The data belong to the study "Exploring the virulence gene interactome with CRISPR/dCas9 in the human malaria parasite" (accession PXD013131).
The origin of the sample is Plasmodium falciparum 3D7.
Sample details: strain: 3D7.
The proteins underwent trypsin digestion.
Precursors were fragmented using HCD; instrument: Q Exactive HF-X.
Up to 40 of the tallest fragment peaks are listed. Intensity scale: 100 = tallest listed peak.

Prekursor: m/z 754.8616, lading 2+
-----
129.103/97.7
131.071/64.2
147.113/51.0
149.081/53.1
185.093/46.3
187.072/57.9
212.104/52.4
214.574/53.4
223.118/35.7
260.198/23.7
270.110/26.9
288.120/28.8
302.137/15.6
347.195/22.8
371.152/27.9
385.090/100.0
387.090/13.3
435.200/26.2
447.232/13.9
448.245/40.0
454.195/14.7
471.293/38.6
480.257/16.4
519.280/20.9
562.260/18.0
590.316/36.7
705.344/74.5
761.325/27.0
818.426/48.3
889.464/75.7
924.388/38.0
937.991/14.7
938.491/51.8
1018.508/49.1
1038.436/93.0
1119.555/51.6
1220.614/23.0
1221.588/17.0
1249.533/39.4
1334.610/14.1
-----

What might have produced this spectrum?
#1 RYDYYYNPNIK, probability 99%

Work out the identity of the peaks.
129.103 = y1-H2O | 1038.436 = b7 | 147.113 = y1 | 1249.533 = b9 | 471.293 = y4 | 924.388 = b6 | 761.325 = b5 | 435.200 = b3 | 260.198 = y2 | 1334.610 = y10-H2O

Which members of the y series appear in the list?
y1, y2 and y4.

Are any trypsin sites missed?
1 missed: after R1.